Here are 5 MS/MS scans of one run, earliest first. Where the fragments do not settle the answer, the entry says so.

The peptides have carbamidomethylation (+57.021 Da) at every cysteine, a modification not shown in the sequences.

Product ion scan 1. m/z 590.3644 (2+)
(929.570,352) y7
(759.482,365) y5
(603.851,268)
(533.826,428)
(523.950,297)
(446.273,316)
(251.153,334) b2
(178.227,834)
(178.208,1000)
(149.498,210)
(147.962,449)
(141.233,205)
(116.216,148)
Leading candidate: HLGLLEK[GG]KK
Assignment confidence: 20%
Next best: HLGLLEKK[GG]K, probability 20%; HLGLLEKKK[GG], probability 5%; none of these, probability 55%
Same sequence; the site is what is uncertain.

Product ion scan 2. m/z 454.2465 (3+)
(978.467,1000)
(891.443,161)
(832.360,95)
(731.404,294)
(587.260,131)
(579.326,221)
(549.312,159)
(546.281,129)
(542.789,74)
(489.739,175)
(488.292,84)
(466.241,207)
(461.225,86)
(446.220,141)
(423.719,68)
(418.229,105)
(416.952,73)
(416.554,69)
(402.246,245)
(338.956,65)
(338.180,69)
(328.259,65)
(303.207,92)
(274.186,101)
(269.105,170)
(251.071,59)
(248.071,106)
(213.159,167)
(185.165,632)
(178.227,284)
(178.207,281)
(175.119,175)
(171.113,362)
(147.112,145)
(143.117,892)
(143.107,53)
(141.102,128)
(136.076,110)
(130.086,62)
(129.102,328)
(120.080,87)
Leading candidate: unknown

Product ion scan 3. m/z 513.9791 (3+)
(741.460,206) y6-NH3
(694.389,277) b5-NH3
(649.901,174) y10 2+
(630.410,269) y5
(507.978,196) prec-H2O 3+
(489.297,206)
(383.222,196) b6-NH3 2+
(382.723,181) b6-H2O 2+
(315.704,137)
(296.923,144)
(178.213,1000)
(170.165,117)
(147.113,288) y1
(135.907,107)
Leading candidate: QLLK[GG]NAQLELKK
Assignment confidence: 65%
Next best: none of these, probability 35%

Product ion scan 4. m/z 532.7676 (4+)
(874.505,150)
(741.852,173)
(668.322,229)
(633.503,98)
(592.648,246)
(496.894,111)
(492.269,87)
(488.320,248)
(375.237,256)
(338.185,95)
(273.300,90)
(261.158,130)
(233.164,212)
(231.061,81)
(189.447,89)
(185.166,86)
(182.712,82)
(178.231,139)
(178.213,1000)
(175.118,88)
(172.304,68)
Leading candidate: no peptide assigned

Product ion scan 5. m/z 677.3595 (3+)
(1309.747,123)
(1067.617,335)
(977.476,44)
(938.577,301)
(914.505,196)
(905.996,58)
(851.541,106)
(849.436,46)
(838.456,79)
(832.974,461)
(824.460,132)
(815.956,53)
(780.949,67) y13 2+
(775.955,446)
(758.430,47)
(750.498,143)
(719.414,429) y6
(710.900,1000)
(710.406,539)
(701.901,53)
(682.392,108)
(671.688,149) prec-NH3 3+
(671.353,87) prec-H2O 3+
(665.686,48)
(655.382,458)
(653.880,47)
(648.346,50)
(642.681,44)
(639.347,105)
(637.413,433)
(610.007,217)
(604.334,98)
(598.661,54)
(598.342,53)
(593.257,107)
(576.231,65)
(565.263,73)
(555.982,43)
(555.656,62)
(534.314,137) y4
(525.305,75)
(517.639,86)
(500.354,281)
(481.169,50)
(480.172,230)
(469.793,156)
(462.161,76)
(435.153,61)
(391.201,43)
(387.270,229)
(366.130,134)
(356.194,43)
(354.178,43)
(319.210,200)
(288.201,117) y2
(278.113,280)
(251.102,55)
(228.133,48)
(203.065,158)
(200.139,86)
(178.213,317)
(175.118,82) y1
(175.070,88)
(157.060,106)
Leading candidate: NPEEPVRFGWVKGVM[Oxidation]IR
Assignment confidence: 40%
Next best: none of these, probability 60%

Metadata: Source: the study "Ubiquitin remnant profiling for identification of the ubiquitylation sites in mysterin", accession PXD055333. organism=Homo sapiens. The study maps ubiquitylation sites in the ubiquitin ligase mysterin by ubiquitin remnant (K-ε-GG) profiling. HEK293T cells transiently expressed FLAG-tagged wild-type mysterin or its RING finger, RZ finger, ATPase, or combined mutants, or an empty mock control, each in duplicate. Conditions of this sample: strain: HEK293T; material: cells; extract: K-ε-GG ubiquitin remnant peptide enrichment. Proteolysis: trypsin. Instrument: Orbitrap Fusion Lumos (fragmentation by HCD).